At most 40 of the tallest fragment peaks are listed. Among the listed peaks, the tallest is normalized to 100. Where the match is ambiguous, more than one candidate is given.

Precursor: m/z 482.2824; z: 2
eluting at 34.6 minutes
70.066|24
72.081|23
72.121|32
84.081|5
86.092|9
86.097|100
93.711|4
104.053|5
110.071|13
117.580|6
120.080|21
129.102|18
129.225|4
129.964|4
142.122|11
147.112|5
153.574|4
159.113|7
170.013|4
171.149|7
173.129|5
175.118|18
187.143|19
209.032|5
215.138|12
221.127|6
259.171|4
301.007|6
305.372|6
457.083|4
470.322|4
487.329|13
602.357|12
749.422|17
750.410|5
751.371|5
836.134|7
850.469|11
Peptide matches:
- ITFDIAKR: 99%
Modifications: none; Calculated monoisotopic mass: 962.5549 Da; Precursor mass error: -4.8 ppm; Bond coverage: 5 of 7; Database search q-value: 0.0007; Taxon: Nitrospira moscoviensis
Marked peaks: 84.081: K-NH3 immonium, 86.097: L/I immonium, 120.080: F immonium, 175.118: y1, 187.143: a2, 215.138: b2, 487.329: y4, 602.357: y5, 749.422: y6, 850.469: y7

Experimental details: The sample under study is from Nitrospira moscoviensis. Conditions of this sample: run type: fraction series; strain: M-1; genome: NZ_CP011801.1; material: cells; medium: NOB mineral salts medium with nitrite; setting: membrane bioreactor, steady state; extract: soluble protein fraction, high pH reversed-phase fractionated; fraction: high pH fraction 6. Digestion: trypsin. Instrument = Q Exactive.